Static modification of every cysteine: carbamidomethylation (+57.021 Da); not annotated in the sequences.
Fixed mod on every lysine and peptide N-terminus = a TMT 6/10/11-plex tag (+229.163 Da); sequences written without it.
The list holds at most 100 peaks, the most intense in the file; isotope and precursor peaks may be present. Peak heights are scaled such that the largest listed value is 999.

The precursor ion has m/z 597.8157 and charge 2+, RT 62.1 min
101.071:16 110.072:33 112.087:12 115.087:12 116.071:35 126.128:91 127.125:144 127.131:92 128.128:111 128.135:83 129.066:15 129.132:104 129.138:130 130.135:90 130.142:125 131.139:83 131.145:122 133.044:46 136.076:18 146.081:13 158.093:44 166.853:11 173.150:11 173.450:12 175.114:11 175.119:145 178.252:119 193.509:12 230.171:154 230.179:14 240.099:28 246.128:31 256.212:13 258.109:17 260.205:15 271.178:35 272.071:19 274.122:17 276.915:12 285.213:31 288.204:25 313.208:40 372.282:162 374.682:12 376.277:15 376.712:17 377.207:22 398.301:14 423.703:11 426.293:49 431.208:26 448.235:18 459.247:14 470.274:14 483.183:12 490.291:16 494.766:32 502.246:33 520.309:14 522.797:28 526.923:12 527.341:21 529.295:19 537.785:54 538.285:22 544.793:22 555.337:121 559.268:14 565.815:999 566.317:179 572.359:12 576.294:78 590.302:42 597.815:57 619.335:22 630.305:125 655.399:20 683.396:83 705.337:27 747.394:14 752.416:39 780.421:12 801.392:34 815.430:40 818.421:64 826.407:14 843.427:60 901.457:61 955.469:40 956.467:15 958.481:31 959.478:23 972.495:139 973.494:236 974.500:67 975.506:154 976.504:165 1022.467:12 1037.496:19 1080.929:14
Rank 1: M(ox)IEQCLR
Confidence: fairly high, 90%
PTMs: oxidation on M1
Calculated mass: 1193.6100 Da
Precursor error: +5.8 ppm
From protein: Phage shock protein A, PspA (Dhaf_3075, B8G037)
Residues: 28-34
Protein's organism: Desulfitobacterium hafniense
Precursor neutral mass: 1193.617 Da
Peaks accounted for:
101.071	Imm-Q
112.087	Imm-R-NH3
126.128	reporter
127.125	reporter
127.131	reporter
128.128	reporter
128.135	reporter
129.132	reporter
129.138	reporter
130.135	reporter
130.142	reporter
131.139	reporter
131.145	reporter
133.044	Imm-C(cam)
158.093	y1-NH3
175.119	y1
230.171	cleaved tag
271.178	y2-NH3
288.204	y2
377.207	b1
426.293	b2-CH4SO
431.208	y3-NH3
448.235	y3
490.291	b2
555.337	b3-CH4SO
559.268	y4-NH3
565.815	parent-CH4SO++
566.317	parent-CH4SO++ isotope
576.294	y4
597.815	parent++
619.335	b3
683.396	b4-CH4SO
705.337	y5
747.394	b4
801.392	y6-NH3
818.421	y6
843.427	b5-CH4SO

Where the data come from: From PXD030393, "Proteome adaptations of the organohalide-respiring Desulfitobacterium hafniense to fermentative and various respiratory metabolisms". The sample derives from Desulfitobacterium hafniense DCB-2. The protease used was trypsin. MS/MS on Orbitrap Fusion Lumos, fragmentation by HCD.